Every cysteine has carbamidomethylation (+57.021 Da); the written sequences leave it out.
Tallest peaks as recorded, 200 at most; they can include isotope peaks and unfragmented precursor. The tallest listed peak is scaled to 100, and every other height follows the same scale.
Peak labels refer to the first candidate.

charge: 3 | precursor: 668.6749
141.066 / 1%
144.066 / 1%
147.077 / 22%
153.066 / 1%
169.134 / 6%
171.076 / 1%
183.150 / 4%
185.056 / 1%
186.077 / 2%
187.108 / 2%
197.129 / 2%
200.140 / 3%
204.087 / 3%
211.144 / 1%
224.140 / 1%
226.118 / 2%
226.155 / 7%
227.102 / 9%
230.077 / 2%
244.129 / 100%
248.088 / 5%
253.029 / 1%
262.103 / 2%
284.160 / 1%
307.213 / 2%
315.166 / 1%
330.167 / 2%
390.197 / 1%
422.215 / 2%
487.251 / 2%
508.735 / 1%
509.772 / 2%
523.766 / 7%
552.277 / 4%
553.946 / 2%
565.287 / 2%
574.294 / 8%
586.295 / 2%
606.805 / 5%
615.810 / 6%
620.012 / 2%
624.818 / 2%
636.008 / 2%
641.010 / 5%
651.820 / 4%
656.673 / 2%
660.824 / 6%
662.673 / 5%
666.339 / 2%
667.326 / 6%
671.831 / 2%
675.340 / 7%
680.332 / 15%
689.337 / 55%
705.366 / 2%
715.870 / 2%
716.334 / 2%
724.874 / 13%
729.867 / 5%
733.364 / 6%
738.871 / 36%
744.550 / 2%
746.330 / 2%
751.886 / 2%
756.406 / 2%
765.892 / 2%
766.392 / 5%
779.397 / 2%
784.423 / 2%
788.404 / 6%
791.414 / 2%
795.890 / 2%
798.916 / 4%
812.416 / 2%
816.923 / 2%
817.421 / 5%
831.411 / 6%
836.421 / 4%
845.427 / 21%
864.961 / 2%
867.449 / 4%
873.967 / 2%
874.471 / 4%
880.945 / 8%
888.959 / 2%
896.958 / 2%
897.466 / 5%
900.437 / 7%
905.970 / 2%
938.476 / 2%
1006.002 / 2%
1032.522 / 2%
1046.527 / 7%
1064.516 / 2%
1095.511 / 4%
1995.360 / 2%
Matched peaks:
147.08  y1
244.13  y2
315.17  y3
422.22  b5
812.42  b8
1046.53  b10
523.77  b10 2+
574.29  b11 2+
624.82  b12 2+
689.34  b13 2+
738.87  b14 2+
788.40  b15 2+
816.92  b16 2+
845.43  b17 2+
880.95  b18 2+
226.12  y2-H2O
227.10  y2-NH3
565.29  b11-H2O 2+
615.81  b12-H2O 2+
680.33  b13-H2O 2+
729.87  b14-H2O 2+
779.40  b15-H2O 2+
836.42  b17-H2O 2+
200.14  a3
784.42  a8
662.67  parent-H2O 3+
330.17  internal TEV
Suggested sequence: VGAGHFRSPHTTEVVGGAPQ - very strong, 99%
Modifications: none
Calculated monoisotopic mass: 2002.9973 Da
Cleavages seen: 12 of 19
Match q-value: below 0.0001
Protein match: Integrin alpha-4 (Itga4, Q00651)
Position in protein: 262-281
Taxon: Mus musculus
Observed mass: 2003.003 Da
Residues the ladder does not order: V1-H5, F6-S8, P9-H10

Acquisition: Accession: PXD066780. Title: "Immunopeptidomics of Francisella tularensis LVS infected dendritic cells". Which protease was used? None; the peptides were measured undigested. The mass spectrometer used for acquisition was Q Exactive.